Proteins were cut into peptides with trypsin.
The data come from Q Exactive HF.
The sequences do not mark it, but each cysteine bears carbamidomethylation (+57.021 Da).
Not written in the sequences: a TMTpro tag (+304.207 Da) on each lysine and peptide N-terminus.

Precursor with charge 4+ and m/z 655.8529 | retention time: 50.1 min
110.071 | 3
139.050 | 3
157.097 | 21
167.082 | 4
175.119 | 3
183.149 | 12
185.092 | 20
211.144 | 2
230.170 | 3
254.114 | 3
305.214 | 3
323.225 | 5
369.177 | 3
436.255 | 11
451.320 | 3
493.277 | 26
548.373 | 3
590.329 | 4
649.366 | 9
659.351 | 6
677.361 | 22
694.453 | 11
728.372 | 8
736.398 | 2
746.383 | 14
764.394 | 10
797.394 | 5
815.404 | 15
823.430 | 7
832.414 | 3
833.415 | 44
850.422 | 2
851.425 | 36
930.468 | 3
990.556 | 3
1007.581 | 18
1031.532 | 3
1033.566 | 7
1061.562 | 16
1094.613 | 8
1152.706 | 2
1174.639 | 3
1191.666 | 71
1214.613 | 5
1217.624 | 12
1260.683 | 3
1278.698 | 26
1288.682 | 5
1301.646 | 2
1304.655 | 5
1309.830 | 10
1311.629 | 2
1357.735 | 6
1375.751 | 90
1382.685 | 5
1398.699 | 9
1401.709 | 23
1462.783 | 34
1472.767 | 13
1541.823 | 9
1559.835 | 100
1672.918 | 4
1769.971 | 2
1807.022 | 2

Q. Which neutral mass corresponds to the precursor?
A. Applying (m/z − 1.00728) × 4 yields 2619.382 Da.

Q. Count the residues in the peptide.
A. Length: 20 residues.

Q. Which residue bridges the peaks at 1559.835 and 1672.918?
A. Gap of 113.083 observed, consistent with residue mass 113.084 for leucine or isoleucine (L/I).

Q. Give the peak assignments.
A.
- 157.097: int(PS-CO)
- 167.082: int(PS-H2O)
- 175.119: y1
- 183.149: int(PI-CO)
- 185.092: int(PS)
- 211.144: int(PI)
- 305.214: whole tag
- 369.177: int(PSPS)
- 436.255: b1
- 493.277: b2
- 590.329: b3
- 649.366: a4
- 659.351: b4-H2O
- 677.361: b4
- 694.453: y3
- 736.398: a5
- 746.383: b5-H2O
- 764.394: b5
- 823.430: a6
- 833.415: b6-H2O
- 851.425: b6
- 930.468: b7-H2O
- 990.556: y6-NH3
- 1007.581: y6
- 1033.566: a8
- 1061.562: b8
- 1094.613: y7
- 1174.639: y8-NH3
- 1191.666: y8
- 1260.683: y9-H2O
- 1278.698: y9
- 1357.735: y10-H2O
- 1375.751: y10
- 1462.783: y11
- 1541.823: y12-H2O
- 1559.835: y12
- 1672.918: y13
- 1769.971: y14

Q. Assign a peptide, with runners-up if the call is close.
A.
1. MGPSSSPIPSPSPSPTDSKR [firm]

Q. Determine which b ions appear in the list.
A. b1, b2, b3, b4, b5, b6 and b8.